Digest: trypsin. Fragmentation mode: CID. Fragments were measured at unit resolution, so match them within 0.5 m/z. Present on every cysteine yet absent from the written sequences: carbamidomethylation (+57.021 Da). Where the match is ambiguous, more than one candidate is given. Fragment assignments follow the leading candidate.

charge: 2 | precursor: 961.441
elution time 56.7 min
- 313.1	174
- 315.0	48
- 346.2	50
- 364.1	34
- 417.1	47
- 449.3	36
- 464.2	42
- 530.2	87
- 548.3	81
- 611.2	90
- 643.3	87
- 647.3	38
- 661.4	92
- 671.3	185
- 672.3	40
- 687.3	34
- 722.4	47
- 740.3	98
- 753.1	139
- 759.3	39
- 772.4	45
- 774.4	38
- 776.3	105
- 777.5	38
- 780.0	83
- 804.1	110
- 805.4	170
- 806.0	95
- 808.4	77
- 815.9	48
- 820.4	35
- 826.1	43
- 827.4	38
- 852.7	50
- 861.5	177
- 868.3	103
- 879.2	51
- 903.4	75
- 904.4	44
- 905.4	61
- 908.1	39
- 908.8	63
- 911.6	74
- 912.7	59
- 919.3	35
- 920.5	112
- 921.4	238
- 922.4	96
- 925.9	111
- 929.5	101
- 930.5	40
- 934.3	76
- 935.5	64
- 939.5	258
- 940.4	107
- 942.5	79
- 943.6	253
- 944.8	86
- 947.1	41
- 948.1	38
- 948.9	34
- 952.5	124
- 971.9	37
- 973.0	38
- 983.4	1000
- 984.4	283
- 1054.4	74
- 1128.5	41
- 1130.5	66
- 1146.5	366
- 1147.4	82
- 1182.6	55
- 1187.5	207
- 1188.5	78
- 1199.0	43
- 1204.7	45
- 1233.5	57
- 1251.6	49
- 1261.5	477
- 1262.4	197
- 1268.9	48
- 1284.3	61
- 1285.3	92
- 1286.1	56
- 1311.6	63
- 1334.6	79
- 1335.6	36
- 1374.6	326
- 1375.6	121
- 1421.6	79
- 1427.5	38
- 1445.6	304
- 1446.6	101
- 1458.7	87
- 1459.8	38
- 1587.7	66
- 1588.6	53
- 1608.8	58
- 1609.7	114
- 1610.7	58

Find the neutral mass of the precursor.
The calculation (m/z − 1.00728) × 2 returns 1920.867 Da.

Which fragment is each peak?
- 346.2: b3-H2O
- 364.1: b3
- 449.3: a4
- 464.2: y4
- 530.2: b5-H2O
- 548.3: b5
- 611.2: y5
- 643.3: b6-H2O
- 661.4: b6
- 740.3: y6
- 776.3: b7
- 777.5: b7 13C
- 780.0: y13 2+
- 861.5: y14 2+
- 868.3: y7
- 921.4: b8-H2O
- 922.4: b8-H2O 13C
- 939.5: b8
- 940.4: b8 13C
- 952.5: prec-H2O 2+
- 983.4: y8
- 984.4: y8 13C
- 1054.4: b9
- 1128.5: y9-H2O
- 1146.5: y9
- 1147.4: y9 13C
- 1182.6: b10
- 1261.5: y10
- 1262.4: y10 13C
- 1311.6: b11
- 1374.6: y11
- 1375.6: y11 13C
- 1427.5: y12-H2O
- 1445.6: y12
- 1446.6: y12 13C
- 1458.7: b12
- 1459.8: b12 13C
- 1587.7: b13
- 1588.6: b13 13C

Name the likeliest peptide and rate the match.
LSYIALDYDQEM(+15.99)ETSK
Confidence: confident
Close rivals: none